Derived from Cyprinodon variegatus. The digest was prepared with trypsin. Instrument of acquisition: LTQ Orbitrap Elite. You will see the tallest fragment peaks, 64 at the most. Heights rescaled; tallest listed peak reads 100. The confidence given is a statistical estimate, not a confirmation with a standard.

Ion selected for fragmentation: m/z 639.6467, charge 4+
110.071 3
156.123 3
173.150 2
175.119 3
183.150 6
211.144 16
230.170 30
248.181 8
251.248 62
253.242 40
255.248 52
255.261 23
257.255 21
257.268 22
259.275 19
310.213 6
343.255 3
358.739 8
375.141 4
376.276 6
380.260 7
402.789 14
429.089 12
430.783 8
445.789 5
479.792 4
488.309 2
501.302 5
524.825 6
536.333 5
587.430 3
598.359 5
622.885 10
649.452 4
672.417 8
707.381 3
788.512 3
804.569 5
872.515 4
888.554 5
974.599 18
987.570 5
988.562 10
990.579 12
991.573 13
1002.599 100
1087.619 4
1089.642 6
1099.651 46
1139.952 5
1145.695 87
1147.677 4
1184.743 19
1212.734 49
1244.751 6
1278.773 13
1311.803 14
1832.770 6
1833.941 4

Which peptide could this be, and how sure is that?
[TMT6plex]-K[TMT6plex]EATNPLVVPEDAK[TMT6plex]K[TMT6plex] (prob. 0.99)

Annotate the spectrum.
y1 (376.276), y3 (804.569), y3 2+ (402.789), y5 2+ (524.825), y6 (1145.695), y7 (1244.751), y7 2+ (622.885), y8 2+ (672.417), b1 (587.430), b2 2+ (358.739), b4 (888.554), b5 (1002.599), b6 (1099.651), b7 (1212.734), b8 (1311.803), b7-NH3 2+ (598.359), a5 (974.599), a7 (1184.743), internal PL-CO (183.150), internal PL (211.144), internal PLV (310.213), cleaved tag (230.170)

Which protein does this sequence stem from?
Protein disulfide-isomerase (A0A3Q2DYC6), residues 469 to 483 (shared; other genes: 1).

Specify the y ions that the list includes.
y1, y3, y5, y6, y7 and y8.

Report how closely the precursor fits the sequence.
theoretical_mz=639.6449; error=+2.8 ppm.

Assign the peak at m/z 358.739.
The peak at m/z 358.739 comes from b2 2+, that is, the first 2 residues (KE), charge 2+.